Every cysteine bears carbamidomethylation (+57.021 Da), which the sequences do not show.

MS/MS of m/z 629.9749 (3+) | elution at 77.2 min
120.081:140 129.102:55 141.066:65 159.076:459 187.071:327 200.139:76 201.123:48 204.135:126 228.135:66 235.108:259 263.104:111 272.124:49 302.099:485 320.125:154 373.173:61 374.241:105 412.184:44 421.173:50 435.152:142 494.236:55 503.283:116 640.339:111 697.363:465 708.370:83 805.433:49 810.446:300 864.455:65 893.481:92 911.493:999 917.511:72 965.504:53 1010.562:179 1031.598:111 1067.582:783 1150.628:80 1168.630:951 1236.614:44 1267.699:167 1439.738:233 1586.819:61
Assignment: N(+0.98)ADFGDVTGVTLGHEGIGK
Estimated probability: 0.95
Other possibilities: none close
Modifications: deamidation on N1
Formula: C81H126N22O30
Theoretical neutral mass: 1886.9010 Da
Intensity explained: 90%
Bond coverage: 14 of 18
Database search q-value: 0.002
Protein match: Alcohol dehydrogenase (adh, Q99W07)
Organism: Staphylococcus aureus
Measured neutral mass: 1886.903 Da
Order not fixed by the main ion series: N1-A2, G5-D6, G16-I17, G18-K19
Identified fragments: imm F 120.081 | y1-H2O 129.102 | a2 159.076 | b2 187.071 | int(VT) 201.123 | y2 204.135 | int(GIG) 228.135 | int(DF-CO) 235.108 | int(DF) 263.104 | int(GDV) 272.124 | b3 302.099 | int(DFG) 320.125 | int(GDVT) 373.173 | y4 374.241 | int(DFGD) 435.152 | y5 503.283 | y6 640.339 | y7 697.363 | y8 810.446 | y9-H2O 893.481 | y9 911.493 | y10 1010.562 | y11 1067.582 | y12-H2O 1150.628 | y12 1168.630 | y13 1267.699 | y15 1439.738 | y16 1586.819

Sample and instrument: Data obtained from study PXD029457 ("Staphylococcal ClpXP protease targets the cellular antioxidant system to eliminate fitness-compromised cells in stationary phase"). Source organism: Staphylococcus aureus. Proteins were cut into peptides with trypsin. The instrument used was Orbitrap Fusion Lumos.